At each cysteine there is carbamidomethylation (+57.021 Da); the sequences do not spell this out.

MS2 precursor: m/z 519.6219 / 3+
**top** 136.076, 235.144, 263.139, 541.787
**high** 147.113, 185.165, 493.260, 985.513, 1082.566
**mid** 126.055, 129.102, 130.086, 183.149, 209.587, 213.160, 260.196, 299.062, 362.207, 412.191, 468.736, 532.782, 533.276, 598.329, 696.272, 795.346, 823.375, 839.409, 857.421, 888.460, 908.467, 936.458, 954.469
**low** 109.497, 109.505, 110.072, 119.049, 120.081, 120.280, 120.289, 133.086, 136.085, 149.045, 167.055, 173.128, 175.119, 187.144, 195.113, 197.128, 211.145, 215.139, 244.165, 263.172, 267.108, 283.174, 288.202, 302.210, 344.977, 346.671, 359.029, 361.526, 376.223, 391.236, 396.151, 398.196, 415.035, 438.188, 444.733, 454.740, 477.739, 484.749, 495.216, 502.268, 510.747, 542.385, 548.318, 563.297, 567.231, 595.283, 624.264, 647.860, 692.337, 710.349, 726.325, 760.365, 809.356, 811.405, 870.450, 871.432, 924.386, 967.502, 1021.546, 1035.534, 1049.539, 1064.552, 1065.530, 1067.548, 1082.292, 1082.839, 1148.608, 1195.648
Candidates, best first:
* VYVLPPPRDEMIK [99%]
Chemical formula: C72H117N17O19S
Theoretical neutral mass: 1555.8432 Da
Share of listed intensity explained: 77%
Neutral mass: 1555.844 Da
Residues whose order the peaks leave open: V1-Y2, P7-E10
Fragment matches:
129.102	y1-H2O
130.086	y1-NH3
136.076	imm(Y)
147.113	y1
183.149	int. LP-CO
185.165	int. VL-CO
195.113	int. PP
211.145	int. LP
213.160	int. VL
235.144	a2
260.196	y2
263.139	b2
362.207	b3
376.223	int. YVL
391.236	y3
444.733	y7++
484.749	y8-NH3++
493.260	y8++
502.268	y4-H2O
532.782	y9-H2O++
533.276	y9-NH3++
541.787	y9++
563.297	int. PPPRD
595.283	int. PPRDE
598.329	y10++
647.860	y11++
692.337	int. PPPRDE
726.325	int. PPRDEM
870.450	y7-H2O
871.432	y7-NH3
888.460	y7
967.502	y8-H2O
985.513	y8
1064.552	y9-H2O
1065.530	y9-NH3
1082.566	y9
1148.608	b10-H2O
1195.648	y10

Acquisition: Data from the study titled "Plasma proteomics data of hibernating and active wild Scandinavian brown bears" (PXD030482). The analysed material came from Ursus arctos arctos. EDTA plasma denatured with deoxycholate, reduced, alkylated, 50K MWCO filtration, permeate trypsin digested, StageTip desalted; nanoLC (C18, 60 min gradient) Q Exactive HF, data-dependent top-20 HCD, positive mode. Sample conditions: material: blood plasma (EDTA); extract: 50K MWCO filter permeate. For digestion, trypsin was used. The mass spectrometer used was Q Exactive HF, with HCD as the fragmentation method.